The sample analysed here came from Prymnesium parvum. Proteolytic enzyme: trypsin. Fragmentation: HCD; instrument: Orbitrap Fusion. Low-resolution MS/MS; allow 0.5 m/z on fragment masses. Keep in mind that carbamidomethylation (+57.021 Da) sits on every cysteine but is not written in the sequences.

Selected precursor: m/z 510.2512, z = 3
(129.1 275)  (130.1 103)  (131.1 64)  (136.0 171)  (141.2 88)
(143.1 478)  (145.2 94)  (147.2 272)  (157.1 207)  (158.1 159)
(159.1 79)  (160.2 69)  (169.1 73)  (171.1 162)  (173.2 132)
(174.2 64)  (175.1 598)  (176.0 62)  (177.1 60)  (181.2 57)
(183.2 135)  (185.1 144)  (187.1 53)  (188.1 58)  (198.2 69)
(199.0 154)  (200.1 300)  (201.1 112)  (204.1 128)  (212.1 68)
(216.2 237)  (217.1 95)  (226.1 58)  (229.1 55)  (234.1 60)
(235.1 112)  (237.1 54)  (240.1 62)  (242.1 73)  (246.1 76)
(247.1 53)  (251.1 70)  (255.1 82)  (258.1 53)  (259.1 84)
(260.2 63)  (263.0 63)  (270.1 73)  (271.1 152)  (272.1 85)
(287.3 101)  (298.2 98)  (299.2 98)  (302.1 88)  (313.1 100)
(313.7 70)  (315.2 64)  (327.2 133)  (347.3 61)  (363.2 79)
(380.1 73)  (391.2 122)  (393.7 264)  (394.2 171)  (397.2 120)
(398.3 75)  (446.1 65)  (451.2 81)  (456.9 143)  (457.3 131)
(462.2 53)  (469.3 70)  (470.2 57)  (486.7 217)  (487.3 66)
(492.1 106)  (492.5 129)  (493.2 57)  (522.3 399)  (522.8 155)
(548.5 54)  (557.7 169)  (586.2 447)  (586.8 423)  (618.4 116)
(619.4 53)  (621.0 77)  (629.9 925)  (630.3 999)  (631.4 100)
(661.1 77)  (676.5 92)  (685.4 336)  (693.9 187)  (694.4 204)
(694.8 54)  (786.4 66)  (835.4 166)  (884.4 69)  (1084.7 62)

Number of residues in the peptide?
16 amino acid residues.

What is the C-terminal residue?
Arginine (R).

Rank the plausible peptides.
AAQSGAAADRPAASER
Assignment confidence: 99%

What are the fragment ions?
- y1, 175.1
- y3, 391.2
- y4, 462.2
- y6, 630.3
- y7, 786.4
- y8++, 451.2
- y10++, 522.3
- y11++, 557.7
- y12++, 586.2
- y13++, 629.9
- y14++, 693.9
- b2, 143.1
- b3, 271.1
- y1-H2O, 157.1
- y2-NH3, 287.3
- b5-H2O, 397.2
- b6-NH3, 469.3
- y9++ or y15+++, 486.7
- y6 iso1, 631.4

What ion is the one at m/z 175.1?
mz=175.1; ion=y1; description=the last residue (R), charge 1+